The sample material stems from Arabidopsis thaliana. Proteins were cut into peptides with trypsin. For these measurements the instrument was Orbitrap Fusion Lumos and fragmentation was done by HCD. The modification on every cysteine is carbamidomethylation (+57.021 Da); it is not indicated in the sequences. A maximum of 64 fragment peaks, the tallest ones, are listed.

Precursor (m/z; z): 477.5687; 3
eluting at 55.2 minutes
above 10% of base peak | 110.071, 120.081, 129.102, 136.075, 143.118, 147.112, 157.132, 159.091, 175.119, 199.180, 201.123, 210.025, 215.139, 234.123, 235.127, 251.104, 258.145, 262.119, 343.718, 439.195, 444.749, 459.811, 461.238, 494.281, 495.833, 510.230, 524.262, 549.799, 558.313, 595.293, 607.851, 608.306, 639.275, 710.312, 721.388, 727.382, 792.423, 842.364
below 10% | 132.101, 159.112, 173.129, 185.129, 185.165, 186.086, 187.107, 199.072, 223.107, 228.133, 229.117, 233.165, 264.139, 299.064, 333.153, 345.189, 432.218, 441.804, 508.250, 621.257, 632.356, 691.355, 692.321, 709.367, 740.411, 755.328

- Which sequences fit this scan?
  * HTEAAEALFNAEK, 0.99

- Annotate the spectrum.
  147.112: y1
461.238: y4
608.306: y5
721.388: y6
792.423: y7
439.195: b4
510.230: b5
639.275: b6
710.312: b7
129.102: y1-H2O
258.145: y2-H2O
621.257: b6-H2O
110.071: imm(H)
120.081: imm(F)

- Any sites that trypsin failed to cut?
  Missed cleavages: none.